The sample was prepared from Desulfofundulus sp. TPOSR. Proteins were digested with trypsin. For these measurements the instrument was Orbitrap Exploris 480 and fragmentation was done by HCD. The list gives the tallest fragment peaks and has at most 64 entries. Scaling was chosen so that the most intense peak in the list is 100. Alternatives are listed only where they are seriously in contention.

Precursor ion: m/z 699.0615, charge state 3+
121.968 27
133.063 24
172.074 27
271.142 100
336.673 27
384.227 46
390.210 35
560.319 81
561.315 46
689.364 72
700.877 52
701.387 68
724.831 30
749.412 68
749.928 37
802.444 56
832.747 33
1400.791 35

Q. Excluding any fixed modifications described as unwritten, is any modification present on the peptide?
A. Nope.

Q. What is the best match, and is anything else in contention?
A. NGVLITPPPYAGILEGITRN (confident)

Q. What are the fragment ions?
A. 133.06 (y1), 390.21 (y3), 560.32 (y5), 689.36 (y6), 802.44 (y7), 1400.79 (y13), 700.88 (y13^2), 749.41 (y14^2), 172.07 (b2), 271.14 (b3), 384.23 (b4), 336.67 (y6-NH3^2)

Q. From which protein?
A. Branched-chain-amino-acid aminotransferase (ilvE, A0A1M6E5K7, Desulfofundulus thermosubterraneus), residues 195 to 214.

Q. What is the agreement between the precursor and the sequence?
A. Since the calculated m/z is 699.0564, the error works out to +7.3 ppm.